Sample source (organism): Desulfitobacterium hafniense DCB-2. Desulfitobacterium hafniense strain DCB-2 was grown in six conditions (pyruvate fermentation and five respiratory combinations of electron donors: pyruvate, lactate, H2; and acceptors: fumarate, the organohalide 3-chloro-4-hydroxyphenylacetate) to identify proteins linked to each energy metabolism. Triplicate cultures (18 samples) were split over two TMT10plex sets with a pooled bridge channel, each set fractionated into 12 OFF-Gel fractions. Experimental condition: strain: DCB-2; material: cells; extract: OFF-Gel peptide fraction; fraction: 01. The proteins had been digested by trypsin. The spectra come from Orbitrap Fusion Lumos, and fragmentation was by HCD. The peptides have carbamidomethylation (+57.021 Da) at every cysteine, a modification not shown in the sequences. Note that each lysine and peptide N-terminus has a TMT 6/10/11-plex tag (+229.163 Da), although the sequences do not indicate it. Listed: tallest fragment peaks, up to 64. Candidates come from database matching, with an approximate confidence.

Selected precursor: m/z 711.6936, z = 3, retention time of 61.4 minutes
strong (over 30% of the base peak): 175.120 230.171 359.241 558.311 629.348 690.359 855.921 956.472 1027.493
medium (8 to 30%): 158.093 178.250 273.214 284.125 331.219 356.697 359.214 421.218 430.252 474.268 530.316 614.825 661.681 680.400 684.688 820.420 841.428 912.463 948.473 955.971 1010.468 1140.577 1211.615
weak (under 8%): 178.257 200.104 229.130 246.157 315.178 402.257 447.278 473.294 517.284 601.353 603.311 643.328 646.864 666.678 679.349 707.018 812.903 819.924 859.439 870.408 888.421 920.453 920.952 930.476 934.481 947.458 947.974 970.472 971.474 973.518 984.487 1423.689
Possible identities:
- EAQAM(+15.99)EALGNNREDLAR, probability 99%
Modified residues: oxidation on M5 | Mass error: +5.0 ppm | Explained intensity: 62% | Source protein: Phage shock protein A, PspA (Dhaf_3317, B8G2I5) | Neutral mass: 2132.059 Da | Order not shown by the fragments: A7-R12
Peaks accounted for: {"y1-NH3": 158.093, "y1": 175.120, "internal AQ": 200.104, "y2-NH3": 229.130, "tag ion": 230.171, "y2": 246.157, "a1": 331.219, "b1": 359.214, "y3": 359.241, "a2": 402.257, "b2": 430.252, "y4": 474.268, "a3": 530.316, "b3": 558.311, "a4": 601.353, "y5": 603.311, "y11++": 614.825, "b4": 629.348, "y12++": 679.349, "prec-CH4SO+++": 690.359, "b6-CH4SO": 841.428, "b7-CH4SO": 912.463, "y8-NH3": 970.472, "b16-NH3++": 971.474, "y9-NH3": 1027.493, "y10-NH3": 1140.577, "y11-NH3": 1211.615}